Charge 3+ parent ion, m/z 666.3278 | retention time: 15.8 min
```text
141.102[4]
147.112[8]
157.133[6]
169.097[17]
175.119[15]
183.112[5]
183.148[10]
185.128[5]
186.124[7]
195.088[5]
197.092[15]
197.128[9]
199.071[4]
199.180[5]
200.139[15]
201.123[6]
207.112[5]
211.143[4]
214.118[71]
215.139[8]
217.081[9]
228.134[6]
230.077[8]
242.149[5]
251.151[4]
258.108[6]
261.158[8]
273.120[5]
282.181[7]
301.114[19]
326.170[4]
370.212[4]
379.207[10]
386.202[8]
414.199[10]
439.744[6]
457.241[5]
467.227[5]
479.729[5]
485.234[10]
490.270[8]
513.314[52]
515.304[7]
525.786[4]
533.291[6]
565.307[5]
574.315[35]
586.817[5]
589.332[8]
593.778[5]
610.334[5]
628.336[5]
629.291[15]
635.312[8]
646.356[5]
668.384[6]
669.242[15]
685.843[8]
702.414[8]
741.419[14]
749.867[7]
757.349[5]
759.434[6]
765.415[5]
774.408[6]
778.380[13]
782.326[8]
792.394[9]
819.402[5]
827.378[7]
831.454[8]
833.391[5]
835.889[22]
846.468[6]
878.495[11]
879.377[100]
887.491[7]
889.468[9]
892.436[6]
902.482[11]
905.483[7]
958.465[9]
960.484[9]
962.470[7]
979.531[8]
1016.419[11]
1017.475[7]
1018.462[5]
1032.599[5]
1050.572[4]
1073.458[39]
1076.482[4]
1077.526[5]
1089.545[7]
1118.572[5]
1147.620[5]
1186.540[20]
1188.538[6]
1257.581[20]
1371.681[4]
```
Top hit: VNIDGGAIALGHPLGASGC[+119.0041]R
How sure: 0.80
Could also be: nothing close
Fragment assignments: y1 (175.119), y2^2 (199.071), y6 (669.242), y7 (782.326), y8 (879.377), y10 (1073.458), y11 (1186.540), y11^2 (593.778), y12 (1257.581), y12^2 (629.291), y13^2 (685.843), y15^2 (749.867), y16^2 (778.380), y17^2 (835.889), y18^2 (892.436), b2 (214.118), y17-NH3^2 (827.378), b2-NH3 (197.092), a2 (186.124), int. DGG (230.077), int. GAI (242.149), int. GASG (273.120), int. DGGA (301.114), int. ALGH (379.207)

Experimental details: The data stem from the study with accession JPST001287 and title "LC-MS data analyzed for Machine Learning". organism=Mus musculus. The sample: strain: C57BL/6; material: liver; health: healthy adult male; extract: tryptic and Lys-C peptides. Digestion of the proteins employed trypsin. Data were collected on Q Exactive.